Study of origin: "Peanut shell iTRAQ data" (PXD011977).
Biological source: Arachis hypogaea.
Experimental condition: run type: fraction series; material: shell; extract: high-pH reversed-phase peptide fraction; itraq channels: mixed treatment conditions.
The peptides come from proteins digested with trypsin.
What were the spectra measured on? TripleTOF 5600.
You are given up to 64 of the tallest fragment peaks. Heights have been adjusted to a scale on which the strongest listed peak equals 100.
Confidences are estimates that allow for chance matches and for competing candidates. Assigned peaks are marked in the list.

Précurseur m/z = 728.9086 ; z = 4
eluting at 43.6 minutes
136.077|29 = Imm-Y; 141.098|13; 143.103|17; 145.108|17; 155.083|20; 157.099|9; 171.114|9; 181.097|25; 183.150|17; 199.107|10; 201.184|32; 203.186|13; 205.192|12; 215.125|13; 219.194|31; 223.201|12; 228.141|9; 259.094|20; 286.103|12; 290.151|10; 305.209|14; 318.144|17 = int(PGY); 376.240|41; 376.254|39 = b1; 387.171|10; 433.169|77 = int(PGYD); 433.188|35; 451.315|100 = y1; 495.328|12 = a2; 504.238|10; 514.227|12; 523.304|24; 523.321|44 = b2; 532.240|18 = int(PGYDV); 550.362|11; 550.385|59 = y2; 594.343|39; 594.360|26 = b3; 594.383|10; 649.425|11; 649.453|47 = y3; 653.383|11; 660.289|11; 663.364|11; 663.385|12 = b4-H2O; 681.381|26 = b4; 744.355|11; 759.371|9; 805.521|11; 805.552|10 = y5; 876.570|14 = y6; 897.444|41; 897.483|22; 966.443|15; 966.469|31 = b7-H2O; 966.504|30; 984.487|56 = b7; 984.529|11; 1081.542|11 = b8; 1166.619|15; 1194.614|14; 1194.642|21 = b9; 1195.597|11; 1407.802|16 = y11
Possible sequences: {"[iTRAQ8plex]-AFASTDSPLPTIPGYDVAGVVVK[iTRAQ8plex]": "firm, 99%"}
Modified residues: an iTRAQ 8-plex tag on the N-terminus and an iTRAQ 8-plex tag on K23
Chemical formula: C120[13C]14H214N30[15N]2O39
Mass error: -3.5 ppm
Cleavages seen: 13 of 22
Protein: Enoyl reductase (ER) domain-containing protein (Ahy_B06g085054, A0A444YTE4)
Stretches of unproven order: T5-S7, P10-I12, P13-V17, G19-V20